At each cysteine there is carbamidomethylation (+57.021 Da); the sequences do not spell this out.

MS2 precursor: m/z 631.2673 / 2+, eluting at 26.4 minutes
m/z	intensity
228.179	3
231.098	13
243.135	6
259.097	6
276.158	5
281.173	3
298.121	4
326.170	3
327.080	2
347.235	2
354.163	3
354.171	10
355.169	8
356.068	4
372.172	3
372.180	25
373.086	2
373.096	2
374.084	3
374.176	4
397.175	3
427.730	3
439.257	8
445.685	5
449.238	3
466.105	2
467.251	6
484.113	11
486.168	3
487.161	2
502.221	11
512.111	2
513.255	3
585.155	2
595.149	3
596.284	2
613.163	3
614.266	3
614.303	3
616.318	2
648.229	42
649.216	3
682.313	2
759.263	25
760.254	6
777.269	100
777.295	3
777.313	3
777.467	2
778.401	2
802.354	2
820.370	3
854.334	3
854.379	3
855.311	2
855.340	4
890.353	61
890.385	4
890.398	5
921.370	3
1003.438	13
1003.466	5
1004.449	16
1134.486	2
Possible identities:
1) EELLEY(ph)EEK | 0.99
Mods: phosphorylation on Y6
Molecular formula: C52H81N10O24P
Cleavages seen: 5 of 8
Observed mass: 1260.520 Da
Order not fixed by the main ion series: Y6-E7, E8-K9
Labelled peaks: [(276.158, "y2"), (648.229, "y4"), (777.269, "y5"), (890.353, "y6"), (445.685, "y6²⁺"), (1003.438, "y7"), (502.221, "y7²⁺"), (259.097, "b2"), (372.180, "b3"), (614.303, "b5"), (759.263, "y5-H2O"), (760.254, "y5-NH3"), (354.163, "b3-H2O"), (467.251, "b4-H2O"), (596.284, "b5-H2O"), (231.098, "a2"), (243.135, "int. EL"), (1004.449, "y7 iso1")]

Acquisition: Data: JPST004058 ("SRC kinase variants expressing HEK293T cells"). The sample material stems from Homo sapiens. Recorded for this sample: strain: HEK293T; material: cell lysate; extract: TiO2 phosphopeptide enrichment. Proteins were cut into peptides with trypsin.